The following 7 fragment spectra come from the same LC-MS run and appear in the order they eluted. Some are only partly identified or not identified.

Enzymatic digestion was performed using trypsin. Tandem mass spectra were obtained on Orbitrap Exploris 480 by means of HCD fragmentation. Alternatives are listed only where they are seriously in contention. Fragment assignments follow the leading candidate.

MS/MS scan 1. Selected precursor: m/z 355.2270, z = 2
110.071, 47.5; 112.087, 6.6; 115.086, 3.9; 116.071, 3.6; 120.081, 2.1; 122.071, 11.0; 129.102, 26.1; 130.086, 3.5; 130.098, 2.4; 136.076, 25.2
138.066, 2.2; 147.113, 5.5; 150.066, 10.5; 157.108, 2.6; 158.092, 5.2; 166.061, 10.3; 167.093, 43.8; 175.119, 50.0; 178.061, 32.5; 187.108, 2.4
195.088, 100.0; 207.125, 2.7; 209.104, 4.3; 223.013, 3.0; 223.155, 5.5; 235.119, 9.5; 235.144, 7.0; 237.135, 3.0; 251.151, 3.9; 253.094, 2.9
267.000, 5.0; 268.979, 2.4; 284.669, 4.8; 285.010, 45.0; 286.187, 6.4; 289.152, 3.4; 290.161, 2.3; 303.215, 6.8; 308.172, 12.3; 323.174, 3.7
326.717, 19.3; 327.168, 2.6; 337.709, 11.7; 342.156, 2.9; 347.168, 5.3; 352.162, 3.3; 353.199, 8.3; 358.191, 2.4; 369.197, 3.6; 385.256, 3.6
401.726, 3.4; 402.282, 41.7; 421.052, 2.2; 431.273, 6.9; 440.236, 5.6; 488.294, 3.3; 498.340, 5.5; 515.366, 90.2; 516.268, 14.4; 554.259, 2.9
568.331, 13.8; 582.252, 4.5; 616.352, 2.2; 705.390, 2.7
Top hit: not identified

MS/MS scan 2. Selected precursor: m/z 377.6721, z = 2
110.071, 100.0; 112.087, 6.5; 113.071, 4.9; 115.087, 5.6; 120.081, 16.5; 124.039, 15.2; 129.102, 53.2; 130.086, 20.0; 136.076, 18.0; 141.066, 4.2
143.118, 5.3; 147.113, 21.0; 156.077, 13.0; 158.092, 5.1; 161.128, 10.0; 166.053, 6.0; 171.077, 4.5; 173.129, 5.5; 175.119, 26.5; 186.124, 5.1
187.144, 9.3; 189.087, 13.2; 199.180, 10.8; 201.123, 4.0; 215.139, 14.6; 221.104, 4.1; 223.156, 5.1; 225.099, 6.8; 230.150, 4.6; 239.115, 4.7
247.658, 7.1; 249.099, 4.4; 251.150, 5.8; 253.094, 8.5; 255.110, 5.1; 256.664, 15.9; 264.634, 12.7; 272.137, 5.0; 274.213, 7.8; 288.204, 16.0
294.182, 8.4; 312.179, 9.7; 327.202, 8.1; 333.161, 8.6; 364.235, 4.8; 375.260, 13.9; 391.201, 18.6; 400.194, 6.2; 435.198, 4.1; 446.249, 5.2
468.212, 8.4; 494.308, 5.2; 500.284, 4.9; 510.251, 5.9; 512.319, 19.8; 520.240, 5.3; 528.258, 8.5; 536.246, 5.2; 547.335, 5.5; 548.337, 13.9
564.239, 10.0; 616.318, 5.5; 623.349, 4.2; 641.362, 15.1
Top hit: no reliable match

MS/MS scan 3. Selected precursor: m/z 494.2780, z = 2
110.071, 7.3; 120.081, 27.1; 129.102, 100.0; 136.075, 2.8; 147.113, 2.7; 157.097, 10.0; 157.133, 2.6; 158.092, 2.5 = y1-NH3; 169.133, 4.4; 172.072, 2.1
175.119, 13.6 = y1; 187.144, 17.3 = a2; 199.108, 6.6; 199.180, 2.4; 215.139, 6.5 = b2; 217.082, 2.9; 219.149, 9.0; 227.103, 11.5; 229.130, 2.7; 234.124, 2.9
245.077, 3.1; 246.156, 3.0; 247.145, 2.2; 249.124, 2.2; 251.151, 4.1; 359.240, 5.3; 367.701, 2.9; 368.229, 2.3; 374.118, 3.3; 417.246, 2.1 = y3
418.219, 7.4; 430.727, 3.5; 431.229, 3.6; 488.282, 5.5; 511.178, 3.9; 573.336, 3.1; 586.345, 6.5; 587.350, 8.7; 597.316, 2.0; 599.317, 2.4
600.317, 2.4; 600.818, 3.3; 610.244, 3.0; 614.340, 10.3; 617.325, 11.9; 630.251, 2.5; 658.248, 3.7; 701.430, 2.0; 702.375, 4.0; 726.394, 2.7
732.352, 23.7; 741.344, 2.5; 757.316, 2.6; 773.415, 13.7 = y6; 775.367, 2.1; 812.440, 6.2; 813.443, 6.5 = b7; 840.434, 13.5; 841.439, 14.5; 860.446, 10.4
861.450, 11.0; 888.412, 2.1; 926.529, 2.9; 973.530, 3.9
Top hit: TLEQVLER, 35% / TLADALVER, 25% / something unlisted, 40%

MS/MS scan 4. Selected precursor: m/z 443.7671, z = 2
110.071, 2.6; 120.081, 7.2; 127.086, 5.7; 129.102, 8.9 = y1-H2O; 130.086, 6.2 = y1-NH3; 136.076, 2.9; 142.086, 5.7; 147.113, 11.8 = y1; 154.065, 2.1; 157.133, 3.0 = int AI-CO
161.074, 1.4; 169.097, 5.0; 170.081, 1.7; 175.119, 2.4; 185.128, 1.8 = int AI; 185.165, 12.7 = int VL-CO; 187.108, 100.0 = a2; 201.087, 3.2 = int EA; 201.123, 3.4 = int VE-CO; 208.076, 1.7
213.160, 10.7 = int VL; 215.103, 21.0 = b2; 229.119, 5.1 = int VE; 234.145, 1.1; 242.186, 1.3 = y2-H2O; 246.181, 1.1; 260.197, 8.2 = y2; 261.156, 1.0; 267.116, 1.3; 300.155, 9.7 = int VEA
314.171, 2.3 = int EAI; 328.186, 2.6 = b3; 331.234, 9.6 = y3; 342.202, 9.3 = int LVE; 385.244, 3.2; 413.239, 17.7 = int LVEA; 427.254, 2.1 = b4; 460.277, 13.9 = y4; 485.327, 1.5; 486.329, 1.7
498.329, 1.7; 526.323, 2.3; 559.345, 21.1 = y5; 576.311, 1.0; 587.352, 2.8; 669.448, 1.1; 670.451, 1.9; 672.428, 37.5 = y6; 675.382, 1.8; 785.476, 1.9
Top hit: DVLVEAIK, 95%
Precursor error: +2.8 ppm
Explained intensity: 83%

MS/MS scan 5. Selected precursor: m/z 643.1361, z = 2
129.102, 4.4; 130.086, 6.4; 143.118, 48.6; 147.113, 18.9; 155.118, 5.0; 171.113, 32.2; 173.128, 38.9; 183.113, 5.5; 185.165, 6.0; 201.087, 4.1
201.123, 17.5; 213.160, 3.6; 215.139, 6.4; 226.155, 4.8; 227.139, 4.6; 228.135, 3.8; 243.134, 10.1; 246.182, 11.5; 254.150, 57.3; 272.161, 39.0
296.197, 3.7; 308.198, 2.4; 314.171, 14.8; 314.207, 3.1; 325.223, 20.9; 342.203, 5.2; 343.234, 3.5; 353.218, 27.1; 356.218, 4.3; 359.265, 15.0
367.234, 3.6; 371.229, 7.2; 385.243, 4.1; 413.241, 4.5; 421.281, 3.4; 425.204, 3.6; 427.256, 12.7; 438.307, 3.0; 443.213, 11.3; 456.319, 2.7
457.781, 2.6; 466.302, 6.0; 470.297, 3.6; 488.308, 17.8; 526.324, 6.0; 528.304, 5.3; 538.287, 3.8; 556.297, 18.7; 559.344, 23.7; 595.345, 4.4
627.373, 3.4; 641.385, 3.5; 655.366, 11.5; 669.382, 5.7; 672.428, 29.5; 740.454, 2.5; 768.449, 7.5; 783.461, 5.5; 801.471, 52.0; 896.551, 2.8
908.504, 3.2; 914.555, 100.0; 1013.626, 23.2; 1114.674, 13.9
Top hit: unidentified
Part of the spectrum fits: GLTVLELAELVK, charge 2, m/z 642.89; its peaks: 147.113: y1; 171.113: b2; 246.182: y2; 272.161: b3; 359.265: y3; 371.229: b4; 488.308: y4; 559.344: y5; 672.428: y6; 801.471: y7; 914.555: y8; 1013.626: y9; 1114.674: y10

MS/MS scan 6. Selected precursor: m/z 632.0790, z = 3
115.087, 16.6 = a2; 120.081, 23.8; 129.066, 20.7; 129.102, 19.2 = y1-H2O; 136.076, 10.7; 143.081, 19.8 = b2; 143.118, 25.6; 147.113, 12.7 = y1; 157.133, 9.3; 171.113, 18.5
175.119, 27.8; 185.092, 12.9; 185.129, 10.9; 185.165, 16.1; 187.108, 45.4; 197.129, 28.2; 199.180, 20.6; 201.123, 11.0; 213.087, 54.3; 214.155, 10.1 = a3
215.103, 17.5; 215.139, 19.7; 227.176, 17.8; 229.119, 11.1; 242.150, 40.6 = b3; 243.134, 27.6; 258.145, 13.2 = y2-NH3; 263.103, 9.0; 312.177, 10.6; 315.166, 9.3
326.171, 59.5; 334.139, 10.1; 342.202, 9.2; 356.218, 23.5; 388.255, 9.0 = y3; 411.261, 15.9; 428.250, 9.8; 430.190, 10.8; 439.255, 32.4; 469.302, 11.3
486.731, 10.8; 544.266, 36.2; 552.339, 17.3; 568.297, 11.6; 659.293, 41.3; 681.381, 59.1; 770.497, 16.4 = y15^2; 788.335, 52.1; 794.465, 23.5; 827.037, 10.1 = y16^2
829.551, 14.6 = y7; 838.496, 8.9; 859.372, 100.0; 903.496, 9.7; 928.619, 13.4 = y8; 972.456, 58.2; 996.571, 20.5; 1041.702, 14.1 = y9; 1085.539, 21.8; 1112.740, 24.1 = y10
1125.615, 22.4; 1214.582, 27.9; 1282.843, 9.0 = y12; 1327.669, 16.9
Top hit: AAVLSGLGIALVSKLIIQK, 90%
Precursor error: +6.6 ppm
Explained intensity: 17%
Probably mixed in: GAPDLIIEILAEDTMHR, charge 3, m/z 632.00; its peaks: 129.066: b2; 175.119: y1; 312.177: y2; 544.266: y4; 659.293: y5; 788.335: y6; 859.372: y7; 972.456: y8; 1085.539: y9; 1214.582: y10; 1327.669: y11

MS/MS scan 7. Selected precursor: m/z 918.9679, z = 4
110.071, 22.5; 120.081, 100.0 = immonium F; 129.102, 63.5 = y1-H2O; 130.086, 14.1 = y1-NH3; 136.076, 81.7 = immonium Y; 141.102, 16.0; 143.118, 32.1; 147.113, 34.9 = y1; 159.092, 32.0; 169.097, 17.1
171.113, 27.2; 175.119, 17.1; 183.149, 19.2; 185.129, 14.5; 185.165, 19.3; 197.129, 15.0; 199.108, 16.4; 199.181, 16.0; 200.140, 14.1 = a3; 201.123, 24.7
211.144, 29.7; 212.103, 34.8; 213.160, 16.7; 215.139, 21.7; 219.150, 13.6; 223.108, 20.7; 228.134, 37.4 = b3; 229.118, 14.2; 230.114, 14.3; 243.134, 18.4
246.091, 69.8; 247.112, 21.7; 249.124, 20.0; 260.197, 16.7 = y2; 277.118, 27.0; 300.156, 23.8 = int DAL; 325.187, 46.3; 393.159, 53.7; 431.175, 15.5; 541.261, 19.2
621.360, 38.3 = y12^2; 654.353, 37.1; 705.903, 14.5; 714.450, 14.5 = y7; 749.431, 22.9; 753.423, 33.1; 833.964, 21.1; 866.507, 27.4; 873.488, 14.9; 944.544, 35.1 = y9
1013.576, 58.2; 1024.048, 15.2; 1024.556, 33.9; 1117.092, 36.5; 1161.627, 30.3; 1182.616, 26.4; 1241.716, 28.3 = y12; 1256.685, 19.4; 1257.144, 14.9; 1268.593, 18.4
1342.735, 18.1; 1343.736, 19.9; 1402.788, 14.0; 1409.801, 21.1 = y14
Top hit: GAVADYTGMYLSTELSDALFGTPAPTVTEANLGVIK, 30% / GAVADYTGMYISTELSDALFGTPAPTVTEANLGVIK, 30% / something unlisted, 40%